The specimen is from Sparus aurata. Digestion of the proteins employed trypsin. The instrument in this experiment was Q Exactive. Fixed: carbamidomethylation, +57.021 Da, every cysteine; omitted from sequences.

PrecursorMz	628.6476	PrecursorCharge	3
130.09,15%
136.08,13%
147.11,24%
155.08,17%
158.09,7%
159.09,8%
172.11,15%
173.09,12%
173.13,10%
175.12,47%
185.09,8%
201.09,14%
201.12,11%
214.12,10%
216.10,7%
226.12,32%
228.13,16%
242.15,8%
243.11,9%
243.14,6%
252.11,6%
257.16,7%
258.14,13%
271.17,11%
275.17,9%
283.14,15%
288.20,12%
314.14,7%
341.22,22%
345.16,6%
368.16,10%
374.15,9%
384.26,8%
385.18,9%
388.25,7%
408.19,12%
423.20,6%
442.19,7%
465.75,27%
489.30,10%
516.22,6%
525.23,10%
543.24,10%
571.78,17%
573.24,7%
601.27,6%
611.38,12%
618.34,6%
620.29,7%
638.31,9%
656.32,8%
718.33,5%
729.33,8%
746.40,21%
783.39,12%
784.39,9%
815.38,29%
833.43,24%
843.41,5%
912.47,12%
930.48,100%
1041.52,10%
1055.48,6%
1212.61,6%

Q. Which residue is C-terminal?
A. Lysine [K].

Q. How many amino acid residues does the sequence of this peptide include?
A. The peptide has 20 residues.

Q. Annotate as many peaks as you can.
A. y1-NH3+ = 130.09; y1+ = 147.11; internal-SGA = 216.10; internal-AGP = 226.12; internal-GGQ = 243.11; y2-H2O+ = 257.16; y2-NH3+ = 258.14; y2+ = 275.17; internal-GPQ = 283.14; internal-GGQA = 314.14; b4+ = 345.16; internal-MGGQ = 374.15; y3+ = 388.25; internal-PSGAE = 442.19; y9++ = 465.75; y4+ = 489.30; internal-PSGAET = 543.24; b7+ = 601.27; y5+ = 618.34; b9+ = 729.33; y7+ = 746.40; y8+ = 833.43; y9-H2O+ = 912.47; y9+ = 930.48; y10-NH3+ = 1041.52; y12+ = 1212.61

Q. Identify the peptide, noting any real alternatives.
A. GVMGGQAAGPQPSGAETIQK
Probability: 0.99
Alternatives: n/a

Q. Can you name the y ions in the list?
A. y1, y2, y3, y4, y5, y7, y8, y9 and y12.

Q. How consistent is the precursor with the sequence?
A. Taking 628.6475 as the calculated m/z, the error equals +0.1 ppm.